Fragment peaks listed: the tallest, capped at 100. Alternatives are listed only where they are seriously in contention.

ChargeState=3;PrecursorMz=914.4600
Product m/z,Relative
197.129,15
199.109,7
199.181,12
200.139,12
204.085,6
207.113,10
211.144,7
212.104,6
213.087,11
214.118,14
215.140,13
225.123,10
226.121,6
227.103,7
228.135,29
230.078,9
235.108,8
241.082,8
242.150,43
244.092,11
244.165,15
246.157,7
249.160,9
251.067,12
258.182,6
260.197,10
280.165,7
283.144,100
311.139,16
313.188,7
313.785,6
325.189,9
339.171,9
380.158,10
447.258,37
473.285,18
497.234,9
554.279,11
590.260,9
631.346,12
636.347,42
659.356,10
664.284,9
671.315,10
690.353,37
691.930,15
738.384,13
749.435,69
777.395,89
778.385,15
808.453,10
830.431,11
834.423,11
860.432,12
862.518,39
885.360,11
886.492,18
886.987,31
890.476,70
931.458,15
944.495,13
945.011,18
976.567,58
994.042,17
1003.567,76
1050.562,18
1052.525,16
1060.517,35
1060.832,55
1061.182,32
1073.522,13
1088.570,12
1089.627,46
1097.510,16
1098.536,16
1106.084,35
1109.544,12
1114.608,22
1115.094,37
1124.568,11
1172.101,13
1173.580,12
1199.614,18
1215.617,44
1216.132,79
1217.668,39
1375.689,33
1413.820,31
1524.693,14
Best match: FYSDQNVDSRDPVQLNLLYVQAR with an M+1 precursor (confidence 0.45); FYSDQNVDSRDPVQ[Deamidated]LNLLYVQAR (confidence 0.40); anything else (confidence 0.15)
Annotation (first sequence): 246.157 (y2) | 283.144 (a2) | 311.139 (b2) | 325.189 (int. PVQ) | 380.158 (b3-H2O) | 473.285 (y4) | 636.347 (y5) | 664.284 (b11^2) | 749.435 (y6) | 862.518 (y7) | 886.492 (y15^2) | 886.987 (y15^2 iso1) | 976.567 (y8) | 1050.562 (y18^2) | 1089.627 (y9) | 1106.084 (y19-NH3^2) | 1114.608 (y19^2) | 1172.101 (y20^2) | 1215.617 (y21^2) | 1413.820 (y12)

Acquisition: Species sampled: Homo sapiens. Sample conditions: material: colon mucosa biopsy (sigmoid); clinical group: ulcerative colitis (non-inflamed tissue); method: nanoLC C18, Q Exactive Plus, positive DDA, label-free. Peptide fragmentation: HCD.